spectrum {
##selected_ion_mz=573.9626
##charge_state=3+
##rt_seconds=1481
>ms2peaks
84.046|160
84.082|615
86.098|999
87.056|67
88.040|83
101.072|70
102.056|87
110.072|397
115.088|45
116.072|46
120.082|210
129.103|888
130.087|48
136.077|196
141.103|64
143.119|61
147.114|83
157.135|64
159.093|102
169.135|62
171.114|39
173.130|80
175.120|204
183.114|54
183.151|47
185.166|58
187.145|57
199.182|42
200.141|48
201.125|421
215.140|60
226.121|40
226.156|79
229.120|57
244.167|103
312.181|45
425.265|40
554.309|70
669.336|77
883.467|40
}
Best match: DLDDHKLTLDELHR
Chance of being right: 0.90
Mods: none
Elemental formula: C73H118N22O26
Calculated monoisotopic mass: 1718.8588 Da
Backbone bonds with an ion: 7 of 13
Peptide ends: one end was not made by the enzyme
Residues the ladder does not order: D1-L2, D3-L7, T8-L9
Marked peaks:
  84.046 imm. E-H2O
  84.082 imm. K-NH3
  86.098 imm. L/I
  88.040 a1
  102.056 imm. E
  110.072 imm. H
  175.120 y1
  187.145 internal LT-CO
  201.125 a2
  215.140 internal LT
  229.120 b2
  312.181 y2
  425.265 y3
  554.309 y4
  669.336 y5
  883.467 y7

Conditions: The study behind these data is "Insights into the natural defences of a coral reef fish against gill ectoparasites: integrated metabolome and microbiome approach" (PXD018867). The study compares gill mucus of Chaetodon lunulatus, a butterflyfish never found with gill monogenean parasites, against sympatric parasitized butterflyfish species, combining metabolome and microbiome data. Sample details: material: gill mucus. Digested with trypsin. The fragmentation method was HCD, and the measurements were made on Q Exactive.